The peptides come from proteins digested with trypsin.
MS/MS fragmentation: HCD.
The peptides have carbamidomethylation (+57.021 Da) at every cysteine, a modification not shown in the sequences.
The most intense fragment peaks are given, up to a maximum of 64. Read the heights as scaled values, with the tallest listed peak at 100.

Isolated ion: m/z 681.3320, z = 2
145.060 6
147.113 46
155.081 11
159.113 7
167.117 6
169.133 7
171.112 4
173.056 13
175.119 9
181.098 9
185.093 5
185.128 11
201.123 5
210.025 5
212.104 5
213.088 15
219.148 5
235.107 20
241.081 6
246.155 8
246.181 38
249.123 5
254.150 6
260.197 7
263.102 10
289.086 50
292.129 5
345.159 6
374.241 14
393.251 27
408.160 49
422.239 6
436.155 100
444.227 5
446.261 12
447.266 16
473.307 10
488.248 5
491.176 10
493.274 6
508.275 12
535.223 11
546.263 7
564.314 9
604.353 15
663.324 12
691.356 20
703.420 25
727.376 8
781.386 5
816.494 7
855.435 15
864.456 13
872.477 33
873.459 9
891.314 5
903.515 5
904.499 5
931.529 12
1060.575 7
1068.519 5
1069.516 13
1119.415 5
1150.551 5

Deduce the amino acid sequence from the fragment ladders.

Neutral precursor mass: 1360.649 Da, from m/z 681.3320 at charge 2+.

y ladder from the C-terminus, baseline water + proton = 19.018:
y1 147.113: +128.095 = K
y2 260.197: +113.084 = L/I
y3 374.241: +114.044 = N
y4 473.307: +99.066 = V
y5 604.353: +131.046 = M
y6 703.420: +99.067 = V
y7 816.494: +113.074 = L/I
y8 931.529: +115.035 = D
y9 1060.575: +129.046 = E
Difference between MH+ and the last y ion: 301.08 = a gap of unknown composition

So far the sequence reads <301.08>EDLVMVNLK, with masses in place of the unread parts. L stands for leucine or isoleucine, which have the same mass.

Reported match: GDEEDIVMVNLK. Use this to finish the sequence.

GDE accounts for the 301.08 gap (calc. 301.091).
Its calculated mass is 1360.654 Da, and the precursor gives 1360.649.

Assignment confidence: 90%
Fragment annotation: a2 (145.06); y1 (147.11); b2 (173.06); y2 (260.20); y3 (374.24); y4 (473.31); y5 (604.35); y6 (703.42); y7 (816.49); y8 (931.53); y9 (1060.58)